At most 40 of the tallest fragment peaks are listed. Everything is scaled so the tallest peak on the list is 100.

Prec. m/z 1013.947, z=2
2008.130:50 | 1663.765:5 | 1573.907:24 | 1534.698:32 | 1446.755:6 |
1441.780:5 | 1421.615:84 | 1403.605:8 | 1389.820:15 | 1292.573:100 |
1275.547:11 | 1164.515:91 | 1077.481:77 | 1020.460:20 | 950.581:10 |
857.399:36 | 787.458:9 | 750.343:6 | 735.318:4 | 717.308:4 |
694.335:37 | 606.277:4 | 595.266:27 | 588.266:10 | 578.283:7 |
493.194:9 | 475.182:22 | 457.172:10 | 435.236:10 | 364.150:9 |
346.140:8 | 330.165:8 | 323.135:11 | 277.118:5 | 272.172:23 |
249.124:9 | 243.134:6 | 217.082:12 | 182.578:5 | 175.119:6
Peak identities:
| m/z | ion |
|---|---|
| 175.119 | y1 |
| 272.172 | y2 |
| 435.236 | y3 |
| 595.266 | y4 |
| 694.335 | y5 |
| 857.399 | y6 |
| 1020.460 | y7 |
| 1077.481 | y8 |
| 1164.515 | y9 |
| 1292.573 | y10 |
| 1421.615 | y11 |
| 1534.698 | y12 |
| 277.118 | b2 |
| 364.150 | b3 |
| 493.194 | b4 |
| 606.277 | b5 |
| 735.318 | b6 |
| 1275.547 | y10-NH3 |
| 1403.605 | y11-H2O |
| 346.140 | b3-H2O |
| 475.182 | b4-H2O |
| 588.266 | b5-H2O |
| 717.308 | b6-H2O |
| 249.124 | a2 |
| 578.283 | a5 |
| 217.082 | SE internal |
| 243.134 | EL internal |
| 330.165 | SEL internal |
Peptide: EFSELEQSGYYVC[+57.0215]YPR
Probability: 0.99
Formula: C91H127N21O30S; Intensity explained: 81%; Backbone bonds with an ion: 14 of 15; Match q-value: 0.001; Source protein: T-cell surface glycoprotein CD3 epsilon chain (CD3E, P07766); Location: 86-101; Species: Homo sapiens; Observed mass: 2025.879 Da; Residues the ladder does not order: E1-F2

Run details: Sample species: Homo sapiens. Recorded for this sample: strain: Jurkat T cells with heavy-labelled Raji B cells; material: PD-1-OST affinity-purified complexes from cell lysate; extract: Strep-Tactin affinity purification. Enzymatic digestion was performed using trypsin. The mass spectrometer used for acquisition was Orbitrap Fusion Lumos. Multiply charged fragments may be listed at their singly charged m/z, since the data were charge-deconvoluted.